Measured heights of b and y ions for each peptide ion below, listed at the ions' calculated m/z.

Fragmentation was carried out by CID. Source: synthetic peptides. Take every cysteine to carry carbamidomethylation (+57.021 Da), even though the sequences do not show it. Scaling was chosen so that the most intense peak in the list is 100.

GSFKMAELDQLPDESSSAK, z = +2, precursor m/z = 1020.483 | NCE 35
mz=305.182 int=0.8 y3;
mz=392.214 int=3.7 y4;
mz=420.224 int=2.3 b4;
mz=467.230 int=0.5 y9^2;
mz=479.246 int=7.5 y5;
mz=490.231 int=0.3 b9^2;
mz=531.259 int=0.6 y10^2;
mz=551.265 int=8.2 b5;
mz=554.261 int=1.4 b10^2;
mz=608.289 int=17.9 y6;
mz=610.803 int=0.9 b11^2;
mz=622.302 int=7.5 b6;
mz=645.315 int=0.4 y12^2;
mz=659.329 int=0.6 b12^2;
mz=723.316 int=4.8 y7;
mz=745.354 int=2.5 y14^2;
mz=751.344 int=13.3 b7;
mz=781.364 int=0.5 b14^2;
mz=820.368 int=100.0 y8;
mz=824.880 int=1.5 b15^2;
mz=864.428 int=16.6 b8;
mz=874.922 int=11.6 y16^2;
mz=911.912 int=2.3 b17^2;
mz=933.452 int=31.2 y9;
mz=947.430 int=5.6 b18^2;
mz=948.456 int=10.4 y17^2;
mz=979.455 int=31.4 b9;
mz=1061.511 int=21.0 y10;
mz=1107.514 int=12.4 b10;
mz=1176.538 int=40.9 y11;
mz=1220.598 int=55.1 b11;
mz=1289.622 int=33.1 y12;
mz=1317.651 int=1.6 b12;
mz=1418.665 int=17.1 y13;
mz=1432.678 int=10.0 b13;
mz=1489.702 int=22.4 y14;
mz=1561.720 int=4.7 b14;
mz=1620.742 int=12.3 y15;
mz=1648.752 int=2.4 b15;
mz=1735.784 int=1.8 b16;
mz=1748.837 int=1.0 y16;
mz=1822.816 int=1.8 b17;
mz=1893.854 int=2.8 b18

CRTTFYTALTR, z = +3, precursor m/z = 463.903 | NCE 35
mz=159.073 int=1.8 b2^2;
mz=175.119 int=19.5 y1;
mz=195.129 int=2.1 y3^2;
mz=260.121 int=8.4 b4^2;
mz=276.167 int=32.8 y2;
mz=281.171 int=29.7 y5^2;
mz=317.139 int=3.0 b2;
mz=333.655 int=24.5 b5^2;
mz=362.703 int=49.0 y6^2;
mz=389.251 int=91.1 y3;
mz=415.187 int=76.3 b6^2;
mz=418.187 int=4.3 b3;
mz=436.237 int=92.4 y7^2;
mz=460.288 int=29.8 y4;
mz=501.229 int=100.0 b8^2;
mz=537.285 int=9.6 y9^2;
mz=557.771 int=41.4 b9^2;
mz=561.336 int=81.4 y5;
mz=608.295 int=27.9 b10^2;
mz=615.336 int=10.7 y10^2;
mz=666.303 int=54.3 b5;
mz=724.399 int=37.1 y6;
mz=829.366 int=23.6 b6;
mz=871.467 int=1.0 y7;
mz=930.414 int=2.6 b7;
mz=1001.451 int=4.2 b8

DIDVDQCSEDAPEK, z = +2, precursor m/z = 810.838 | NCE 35
mz=229.118 int=1.4 b2;
mz=276.155 int=1.5 y2;
mz=344.145 int=28.2 b3;
mz=373.208 int=68.7 y3;
mz=443.214 int=15.7 b4;
mz=444.245 int=23.9 y4;
mz=468.192 int=0.1 y8^2;
mz=532.222 int=1.7 y9^2;
mz=558.241 int=10.0 b5;
mz=559.272 int=17.3 y5;
mz=589.735 int=7.3 y10^2;
mz=639.269 int=7.6 y11^2;
mz=686.299 int=12.6 b6;
mz=688.315 int=12.6 y6;
mz=696.783 int=45.1 y12^2;
mz=753.325 int=1.3 y13^2;
mz=775.347 int=25.8 y7;
mz=846.330 int=12.5 b7;
mz=933.362 int=3.7 b8;
mz=935.378 int=35.7 y8;
mz=1062.404 int=8.4 b9;
mz=1063.436 int=25.7 y9;
mz=1177.431 int=20.6 b10;
mz=1178.463 int=100.0 y10;
mz=1248.469 int=74.2 b11;
mz=1277.531 int=16.3 y11;
mz=1345.521 int=1.6 b12;
mz=1392.558 int=13.6 y12;
mz=1474.564 int=7.5 b13

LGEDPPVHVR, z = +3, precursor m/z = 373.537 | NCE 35
mz=171.113 int=5.3 b2;
mz=175.119 int=3.4 y1;
mz=206.127 int=0.3 y3^2;
mz=255.661 int=0.2 y4^2;
mz=274.187 int=0.5 y2;
mz=300.155 int=2.6 b3;
mz=304.187 int=1.6 y5^2;
mz=352.714 int=100.0 y6^2;
mz=410.227 int=5.4 y7^2;
mz=411.246 int=1.4 y3;
mz=415.182 int=35.7 b4;
mz=423.211 int=0.3 b8^2;
mz=474.749 int=9.9 y8^2;
mz=503.259 int=22.5 y9^2;
mz=510.315 int=0.3 y4;
mz=512.235 int=0.2 b5;
mz=607.367 int=0.9 y5;
mz=609.288 int=0.3 b6;
mz=704.420 int=0.8 y6;
mz=708.356 int=0.1 b7;
mz=819.447 int=0.1 y7

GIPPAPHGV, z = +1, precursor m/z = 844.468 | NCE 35
mz=312.167 int=0.5 y3;
mz=365.218 int=0.1 b4;
mz=409.219 int=4.3 y4;
mz=436.255 int=0.2 b5;
mz=480.257 int=1.0 y5;
mz=533.308 int=0.3 b6;
mz=577.309 int=1.7 y6;
mz=670.367 int=2.1 b7;
mz=674.362 int=100.0 y7;
mz=727.389 int=3.0 b8;
mz=787.446 int=0.1 y8

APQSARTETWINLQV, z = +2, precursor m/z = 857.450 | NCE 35
mz=246.145 int=2.4 y2;
mz=297.156 int=0.7 b3;
mz=359.229 int=5.0 y3;
mz=384.188 int=1.6 b4;
mz=421.212 int=1.1 b8^2;
mz=455.225 int=3.9 b5;
mz=473.272 int=13.3 y4;
mz=564.775 int=3.1 b10^2;
mz=586.356 int=12.9 y5;
mz=611.326 int=7.7 b6;
mz=621.317 int=7.2 b11^2;
mz=630.341 int=2.2 y10^2;
mz=678.339 int=30.0 b12^2;
mz=709.375 int=4.5 y12^2;
mz=712.374 int=20.1 b7;
mz=734.881 int=42.5 b13^2;
mz=772.435 int=9.0 y6;
mz=773.405 int=3.3 y13^2;
mz=798.910 int=100.0 b14^2;
mz=841.416 int=17.3 b8;
mz=873.483 int=2.5 y7;
mz=942.464 int=20.4 b9;
mz=1002.525 int=1.6 y8;
mz=1103.573 int=1.1 y9;
mz=1128.543 int=49.0 b10;
mz=1241.627 int=79.8 b11;
mz=1259.674 int=5.8 y10;
mz=1330.711 int=1.2 y11;
mz=1355.670 int=19.7 b12;
mz=1417.743 int=3.0 y12;
mz=1468.754 int=36.2 b13;
mz=1545.802 int=0.5 y13;
mz=1596.813 int=0.1 b14

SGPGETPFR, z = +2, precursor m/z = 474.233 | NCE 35
mz=145.061 int=0.2 b2;
mz=175.119 int=1.1 y1;
mz=242.114 int=1.2 b3;
mz=299.135 int=2.6 b4;
mz=322.187 int=0.2 y2;
mz=325.169 int=0.1 y5^2;
mz=353.680 int=0.3 y6^2;
mz=402.206 int=100.0 y7^2;
mz=419.240 int=9.4 y3;
mz=428.178 int=8.7 b5;
mz=430.717 int=5.9 y8^2;
mz=520.288 int=17.8 y4;
mz=529.225 int=3.6 b6;
mz=649.330 int=4.4 y5;
mz=706.352 int=4.7 y6;
mz=773.346 int=0.5 b8;
mz=803.405 int=1.6 y7;
mz=860.426 int=0.2 y8

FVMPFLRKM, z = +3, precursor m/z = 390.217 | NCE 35
mz=150.058 int=0.3 y1;
mz=247.144 int=14.6 b2;
mz=274.173 int=0.1 y4^2;
mz=278.153 int=0.2 y2;
mz=347.707 int=1.5 y5^2;
mz=378.185 int=0.9 b3;
mz=396.233 int=7.0 y6^2;
mz=434.254 int=0.3 y3;
mz=446.249 int=0.1 b7^2;
mz=461.754 int=100.0 y7^2;
mz=475.237 int=0.1 b4;
mz=510.297 int=0.2 b8^2;
mz=511.288 int=18.7 y8^2;
mz=547.338 int=1.1 y4;
mz=622.306 int=0.1 b5;
mz=694.407 int=0.9 y5;
mz=791.460 int=1.5 y6;
mz=891.491 int=0.1 b7;
mz=922.500 int=0.1 y7

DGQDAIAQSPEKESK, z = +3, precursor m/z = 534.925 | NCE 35
mz=173.056 int=3.5 b2;
mz=182.097 int=0.1 y3^2;
mz=234.145 int=6.1 y2;
mz=246.145 int=0.4 y4^2;
mz=301.114 int=8.1 b3;
mz=310.666 int=0.2 y5^2;
mz=359.193 int=1.9 y6^2;
mz=363.187 int=0.3 y3;
mz=402.709 int=6.2 y7^2;
mz=416.141 int=7.5 b4;
mz=466.738 int=12.7 y8^2;
mz=487.178 int=9.4 b5;
mz=491.282 int=5.0 y4;
mz=558.798 int=56.7 y10^2;
mz=594.317 int=33.9 y11^2;
mz=600.262 int=7.8 b6;
mz=620.325 int=0.2 y5;
mz=651.830 int=100.0 y12^2;
mz=671.299 int=1.9 b7;
mz=685.315 int=5.1 b13^2;
mz=715.860 int=29.7 y13^2;
mz=717.378 int=5.1 y6;
mz=728.831 int=0.2 b14^2;
mz=744.370 int=3.3 y14^2;
mz=799.358 int=1.0 b8;
mz=804.410 int=1.1 y7;
mz=886.390 int=0.4 b9;
mz=932.468 int=0.2 y8;
mz=1003.505 int=0.3 y9;
mz=1112.485 int=0.1 b11;
mz=1240.580 int=0.1 b12;
mz=1369.623 int=0.1 b13

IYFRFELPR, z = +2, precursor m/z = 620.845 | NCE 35
mz=175.119 int=2.3 y1;
mz=272.172 int=15.8 y2;
mz=277.155 int=10.0 b2;
mz=331.187 int=1.3 y5^2;
mz=364.200 int=1.2 b5^2;
mz=385.256 int=73.6 y3;
mz=409.238 int=4.9 y6^2;
mz=424.223 int=2.9 b3;
mz=428.721 int=2.0 b6^2;
mz=482.772 int=16.1 y7^2;
mz=485.263 int=22.9 b7^2;
mz=514.298 int=13.7 y4;
mz=533.790 int=5.4 b8^2;
mz=564.303 int=16.0 y8^2;
mz=580.324 int=22.4 b4;
mz=661.367 int=43.0 y5;
mz=727.393 int=12.2 b5;
mz=817.468 int=0.9 y6;
mz=856.435 int=100.0 b6;
mz=964.536 int=2.8 y7;
mz=969.519 int=60.2 b7;
mz=1066.572 int=14.3 b8;
mz=1127.600 int=0.6 y8

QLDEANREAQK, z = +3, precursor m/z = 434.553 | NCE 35
mz=138.089 int=0.1 y2^2;
mz=147.113 int=1.7 y1;
mz=238.129 int=0.3 y4^2;
mz=242.150 int=2.8 b2;
mz=275.171 int=0.7 y2;
mz=316.180 int=8.3 y5^2;
mz=346.208 int=5.5 y3;
mz=357.177 int=5.1 b3;
mz=373.201 int=27.4 y6^2;
mz=408.720 int=65.8 y7^2;
mz=414.204 int=1.9 b7^2;
mz=473.241 int=32.2 y8^2;
mz=475.251 int=6.7 y4;
mz=478.725 int=1.6 b8^2;
mz=486.219 int=1.1 b4;
mz=514.244 int=2.5 b9^2;
mz=530.755 int=100.0 y9^2;
mz=578.273 int=6.0 b10^2;
mz=587.297 int=9.5 y10^2;
mz=631.352 int=0.2 y5;
mz=671.299 int=0.3 b6;
mz=956.443 int=0.1 b8